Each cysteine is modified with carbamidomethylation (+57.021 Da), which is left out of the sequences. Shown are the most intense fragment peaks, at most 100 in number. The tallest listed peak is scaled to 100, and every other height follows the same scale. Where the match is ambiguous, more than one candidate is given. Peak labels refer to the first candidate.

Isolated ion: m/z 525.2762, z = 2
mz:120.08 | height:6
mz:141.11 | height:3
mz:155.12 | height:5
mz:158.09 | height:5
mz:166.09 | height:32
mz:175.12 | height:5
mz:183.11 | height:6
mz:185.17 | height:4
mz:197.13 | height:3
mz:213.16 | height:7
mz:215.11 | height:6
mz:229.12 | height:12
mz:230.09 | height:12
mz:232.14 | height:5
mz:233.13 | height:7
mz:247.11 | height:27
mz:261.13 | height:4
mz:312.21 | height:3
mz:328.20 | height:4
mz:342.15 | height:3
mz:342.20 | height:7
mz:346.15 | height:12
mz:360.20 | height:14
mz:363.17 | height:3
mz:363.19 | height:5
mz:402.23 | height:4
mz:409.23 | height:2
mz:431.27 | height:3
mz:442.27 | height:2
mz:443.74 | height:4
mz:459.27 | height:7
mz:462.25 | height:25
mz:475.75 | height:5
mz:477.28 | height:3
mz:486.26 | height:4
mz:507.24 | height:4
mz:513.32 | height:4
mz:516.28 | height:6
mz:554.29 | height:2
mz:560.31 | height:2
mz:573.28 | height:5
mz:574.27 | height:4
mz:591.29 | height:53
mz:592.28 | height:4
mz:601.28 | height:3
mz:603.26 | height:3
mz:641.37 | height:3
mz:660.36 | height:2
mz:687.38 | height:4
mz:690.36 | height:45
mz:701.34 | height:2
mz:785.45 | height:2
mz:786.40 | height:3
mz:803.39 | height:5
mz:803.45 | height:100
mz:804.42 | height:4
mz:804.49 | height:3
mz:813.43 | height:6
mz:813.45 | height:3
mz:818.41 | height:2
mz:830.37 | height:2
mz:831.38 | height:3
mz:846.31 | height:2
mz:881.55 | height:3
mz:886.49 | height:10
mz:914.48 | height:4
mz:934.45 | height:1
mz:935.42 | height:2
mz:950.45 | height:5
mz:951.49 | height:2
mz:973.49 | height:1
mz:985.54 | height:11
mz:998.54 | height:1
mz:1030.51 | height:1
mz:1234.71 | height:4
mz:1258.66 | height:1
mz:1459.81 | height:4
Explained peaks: y1 +R 175.12 | y2 +G 232.14 | y3 +M 363.19 | y4 +V 462.25 | y5 +E 591.29 | y6 +V 690.36 | y7 +L 803.45 | y7^2 402.23 | y8 +M[+15.9949] 950.45 | y8^2 475.75 | b2 +VM[+15.9949] 247.11 | b3 +L 360.20 | b4 +V 459.27 | b6 +EV 687.38 | b7 +M 818.41 | y1-NH3 158.09 | y2-NH3 215.11 | y3-NH3 346.15 | y5-H2O 573.28 | y5-NH3 574.27 | y7-H2O 785.45 | y7-NH3 786.40 | y8-CH4SO 886.49 | y8-CH4SO^2 443.74 | b2-CH4SO 183.11 | a4 431.27 | precursor-H2O^2 516.28 | LV-CO internal 185.17 | LV internal 213.16 | VE internal 229.12 | M[+15.9949]L-CO internal 233.13 | M[+15.9949]L internal 261.13 | LVE internal 342.20 | y5 iso1 592.28
Suggested sequence: VM[+15.9949]LVEVMGR [0.99]
Calculated mass: 1048.5409 Da | Bonds covered: 8 of 8 | Neutral mass: 1048.538 Da | Residues the ladder does not order: none

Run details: Experimental condition: organism: Mycobacterium bovis BCG; medium: Sauton medium; extract: SDS-PAGE gel band, in-gel trypsin digest. Proteins were cut into peptides with trypsin. Instrument for these spectra: TripleTOF 5600.